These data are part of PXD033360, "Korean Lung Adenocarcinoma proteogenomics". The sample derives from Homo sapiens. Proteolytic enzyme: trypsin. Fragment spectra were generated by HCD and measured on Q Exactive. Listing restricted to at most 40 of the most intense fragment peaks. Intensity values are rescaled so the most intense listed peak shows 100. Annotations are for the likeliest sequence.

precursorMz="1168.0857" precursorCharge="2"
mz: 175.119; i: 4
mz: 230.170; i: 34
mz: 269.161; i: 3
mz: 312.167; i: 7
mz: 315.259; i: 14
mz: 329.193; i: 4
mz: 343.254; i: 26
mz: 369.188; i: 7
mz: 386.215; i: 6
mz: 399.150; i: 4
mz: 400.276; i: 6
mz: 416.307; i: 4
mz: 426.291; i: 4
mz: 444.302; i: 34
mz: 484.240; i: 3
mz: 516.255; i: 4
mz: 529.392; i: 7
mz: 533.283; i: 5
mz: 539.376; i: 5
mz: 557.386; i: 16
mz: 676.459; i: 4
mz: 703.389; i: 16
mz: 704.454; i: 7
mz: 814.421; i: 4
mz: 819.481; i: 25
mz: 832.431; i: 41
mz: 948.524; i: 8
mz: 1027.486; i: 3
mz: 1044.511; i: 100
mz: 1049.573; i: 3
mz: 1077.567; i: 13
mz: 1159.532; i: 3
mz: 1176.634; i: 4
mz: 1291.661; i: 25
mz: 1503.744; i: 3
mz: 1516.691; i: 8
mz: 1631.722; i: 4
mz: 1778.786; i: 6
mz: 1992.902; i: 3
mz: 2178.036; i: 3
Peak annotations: 175.119 (y1); 329.193 (y3); 386.215 (y4); 533.283 (y5); 703.389 (y7); 832.431 (y8); 1044.511 (y10); 1159.532 (y11); 1516.691 (y14); 1631.722 (y15); 1778.786 (y16); 1992.902 (y18); 343.254 (b1); 444.302 (b2); 557.386 (b3); 704.454 (b4); 819.481 (b5); 948.524 (b6); 1077.567 (b7); 1176.634 (b8); 1291.661 (b9); 1503.744 (b11); 312.167 (y3-17); 369.188 (y4-17); 516.255 (y5-17); 814.421 (y8-18); 1027.486 (y10-17); 426.291 (b2-18); 539.376 (b3-18); 315.259 (a1); 416.307 (a2); 529.392 (a3); 676.459 (a4); 1049.573 (a7); 399.150 (int(PDEG)); 230.170 (cleaved tag)
Likeliest peptide: (tmt)-LTIFDEEVDPDEGLFGPGR (0.99)
Modifications: a TMT 6/10/11-plex tag on the N-terminus | Elemental formula: C102[13C]4H160N23[15N]O35 | Calculated mass: 2334.1582 Da | Precursor mass error: -0.6 ppm | From protein: HCLS1-binding protein 3 (HS1BP3, Q53T59) | Observed mass: 2334.157 Da | Residues the ladder does not order: P10-D11, G13-L14, P17-G18